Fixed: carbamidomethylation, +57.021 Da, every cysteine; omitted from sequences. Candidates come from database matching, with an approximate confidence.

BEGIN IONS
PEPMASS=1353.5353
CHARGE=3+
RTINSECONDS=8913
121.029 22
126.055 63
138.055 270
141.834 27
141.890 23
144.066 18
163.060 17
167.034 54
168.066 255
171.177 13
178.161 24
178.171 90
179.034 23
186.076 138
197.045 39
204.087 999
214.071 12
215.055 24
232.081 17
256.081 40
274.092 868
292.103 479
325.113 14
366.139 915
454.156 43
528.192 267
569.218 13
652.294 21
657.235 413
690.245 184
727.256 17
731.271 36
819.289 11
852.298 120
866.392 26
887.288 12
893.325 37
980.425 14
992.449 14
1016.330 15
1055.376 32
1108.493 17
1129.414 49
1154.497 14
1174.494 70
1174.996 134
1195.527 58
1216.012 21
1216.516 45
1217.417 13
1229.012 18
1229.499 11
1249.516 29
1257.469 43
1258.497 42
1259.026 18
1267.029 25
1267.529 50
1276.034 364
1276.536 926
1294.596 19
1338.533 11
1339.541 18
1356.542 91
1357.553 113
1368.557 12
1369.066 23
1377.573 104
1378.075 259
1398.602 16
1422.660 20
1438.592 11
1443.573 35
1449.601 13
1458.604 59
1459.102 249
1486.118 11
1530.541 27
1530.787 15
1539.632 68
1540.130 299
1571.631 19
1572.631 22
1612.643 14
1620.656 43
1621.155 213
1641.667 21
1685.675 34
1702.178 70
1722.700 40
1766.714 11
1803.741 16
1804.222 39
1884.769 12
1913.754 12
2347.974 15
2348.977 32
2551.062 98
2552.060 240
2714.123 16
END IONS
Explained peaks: {"ox HexNAc fragment": 138.055, "ox HexNAc fragment": 144.066, "ox HexNAc-2H2O": 168.066, "ox HexNAc-H2O": 186.076, "ox HexNAc": 204.087, "ox NeuAc-H2O": 274.092, "ox NeuAc": 292.103, "ox HexHexNAc": 366.139, "ox Hex2HexNAc": 528.192, "ox HexHexNAcNeuAc": 657.235, "b6": 727.256, "b7": 887.288, "y10": 992.449, "b8": 1016.330, "b9": 1129.414, "Y0²⁺": 1174.494, "Y0²⁺+i": 1174.996, "b10": 1257.469, "Y1²⁺": 1276.034, "Y1²⁺+i": 1276.536, "b11-H2O": 1338.533, "b11-H2O+i": 1339.541, "b11": 1356.542, "b11+i": 1357.553, "Y2²⁺": 1377.573, "Y2²⁺+i": 1378.075, "b12": 1443.573, "Y3²⁺": 1458.604, "Y4²⁺": 1539.632, "b14": 1571.631, "b14+i": 1572.631, "Y5²⁺": 1620.656, "b15": 1685.675, "b17": 1913.754, "Y0": 2347.974, "Y0+i": 2348.977, "Y1": 2551.062, "Y1+i": 2552.060}
Match: DEGDYFCELQVSGANPMSSNK plus an N-glycan near 1711 Da; its composition is open, 90%

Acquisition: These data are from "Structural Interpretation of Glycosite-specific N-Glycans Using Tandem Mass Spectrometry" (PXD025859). Experimental condition: organism: Mus musculus; material: brain; treatment: untreated; extract: C18 desalting, MAX then HILIC glycopeptide enrichment. Digestion was done with trypsin. The measurements used Orbitrap Fusion Lumos as the mass spectrometer and HCD for fragmentation.